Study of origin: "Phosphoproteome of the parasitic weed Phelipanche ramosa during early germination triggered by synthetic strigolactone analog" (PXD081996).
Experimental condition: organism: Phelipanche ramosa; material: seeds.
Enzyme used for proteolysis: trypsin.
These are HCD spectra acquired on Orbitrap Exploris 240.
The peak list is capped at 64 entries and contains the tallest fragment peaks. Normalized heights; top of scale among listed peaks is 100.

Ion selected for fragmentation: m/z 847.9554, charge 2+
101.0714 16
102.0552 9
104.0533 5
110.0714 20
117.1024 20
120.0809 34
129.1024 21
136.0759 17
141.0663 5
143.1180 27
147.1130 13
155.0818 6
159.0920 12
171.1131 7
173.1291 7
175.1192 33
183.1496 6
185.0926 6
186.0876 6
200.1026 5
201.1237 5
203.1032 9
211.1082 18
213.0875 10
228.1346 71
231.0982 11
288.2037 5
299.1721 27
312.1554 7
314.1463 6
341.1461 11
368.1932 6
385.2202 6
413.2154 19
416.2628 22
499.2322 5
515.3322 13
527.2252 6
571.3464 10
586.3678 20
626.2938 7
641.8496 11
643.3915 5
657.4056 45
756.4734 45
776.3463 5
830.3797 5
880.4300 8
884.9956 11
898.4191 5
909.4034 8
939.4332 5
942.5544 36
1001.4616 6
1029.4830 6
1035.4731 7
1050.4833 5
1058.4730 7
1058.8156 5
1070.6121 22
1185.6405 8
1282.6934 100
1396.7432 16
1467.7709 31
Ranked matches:
* VQANPDQWVAAVQLR | high, 99%
Molecular formula: C75H119N23O22 | Error: +3.7 ppm | Explained intensity: 69% | Bond coverage: 13 of 14 | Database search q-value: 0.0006 | Order taken from the database: V1-Q2
Interpreted peaks: y(1) (175.1192), y(2) (288.2037), y(3) (416.2628), y(4) (515.3322), y(5) (586.3678), y(6) (657.4056), y(7) (756.4734), y(8) (942.5544), y(9) (1070.6121), y(10) (1185.6405), y(11) (1282.6934), y(11)++ (641.8496), y(12) (1396.7432), y(13) (1467.7709), b(2) (228.1346), b(3) (299.1721), b(4) (413.2154), b(8) (939.4332), b(2)-NH3 (211.1082), a(4) (385.2202), int. VA-CO (143.1180), int. VA (171.1131), int. PD-CO (185.0926), int. AN (186.0876), int. QA (200.1026), int. PD (213.0875), int. QAN (314.1463), int. PDQ (341.1461), int. PDQW (527.2252), int. PDQWV (626.2938), Imm-Q (101.0714), Imm-W (159.0920)